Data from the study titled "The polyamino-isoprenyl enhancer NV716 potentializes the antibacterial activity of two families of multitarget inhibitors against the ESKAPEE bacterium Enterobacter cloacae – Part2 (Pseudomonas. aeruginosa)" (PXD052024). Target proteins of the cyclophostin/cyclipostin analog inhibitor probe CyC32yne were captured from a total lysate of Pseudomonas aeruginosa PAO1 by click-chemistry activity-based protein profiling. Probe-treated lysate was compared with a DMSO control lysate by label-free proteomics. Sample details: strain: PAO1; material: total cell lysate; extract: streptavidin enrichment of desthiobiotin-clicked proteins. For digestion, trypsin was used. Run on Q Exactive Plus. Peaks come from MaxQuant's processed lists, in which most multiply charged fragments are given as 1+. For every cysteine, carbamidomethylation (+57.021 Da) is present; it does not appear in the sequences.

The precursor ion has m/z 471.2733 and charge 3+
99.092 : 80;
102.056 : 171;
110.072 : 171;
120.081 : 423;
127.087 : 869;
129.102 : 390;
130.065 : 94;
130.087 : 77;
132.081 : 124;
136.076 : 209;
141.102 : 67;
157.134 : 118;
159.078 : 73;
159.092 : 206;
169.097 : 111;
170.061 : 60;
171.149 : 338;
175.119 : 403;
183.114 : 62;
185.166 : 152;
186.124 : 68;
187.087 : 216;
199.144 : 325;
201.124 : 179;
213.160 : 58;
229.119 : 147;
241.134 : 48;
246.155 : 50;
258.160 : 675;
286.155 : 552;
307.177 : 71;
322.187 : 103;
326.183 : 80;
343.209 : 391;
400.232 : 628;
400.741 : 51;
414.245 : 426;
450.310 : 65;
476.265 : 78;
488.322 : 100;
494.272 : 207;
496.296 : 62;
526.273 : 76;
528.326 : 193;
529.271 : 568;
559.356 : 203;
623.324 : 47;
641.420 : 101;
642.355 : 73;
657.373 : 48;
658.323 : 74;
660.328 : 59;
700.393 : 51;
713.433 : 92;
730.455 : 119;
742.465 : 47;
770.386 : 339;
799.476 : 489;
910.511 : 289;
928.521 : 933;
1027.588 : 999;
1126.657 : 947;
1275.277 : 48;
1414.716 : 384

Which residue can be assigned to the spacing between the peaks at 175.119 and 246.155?
Between the peaks lies a gap of 71.036, matching alanine (A), for which the residue mass is 71.037.

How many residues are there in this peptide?
Its length is 13 residues.

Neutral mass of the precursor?
Neutral mass: 1410.798 Da; formula: (m/z − 1.00728) × 3.

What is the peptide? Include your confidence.
VWVVEGTLKPGAR
Probability correct: 98%

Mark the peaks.
y1 175.119 | y2 246.155 | y4 400.232 | y5 528.326 | y7 742.465 | y8 799.476 | y9 928.521 | y10 1027.588 | y11 1126.657 | b2 286.155 | y9-H2O 910.511 | a2 258.160 | int(GT) 159.078 | int(VV-CO) 171.149 | int(VV) 199.144 | int(VE-CO) 201.124 | int(VE) 229.119 | imm E 102.056 | imm W 159.092

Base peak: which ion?
The ion observed at m/z 1027.588 is y10. It represents the last 10 residues (VEGTLKPGAR), charge 1+.

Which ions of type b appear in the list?
b2.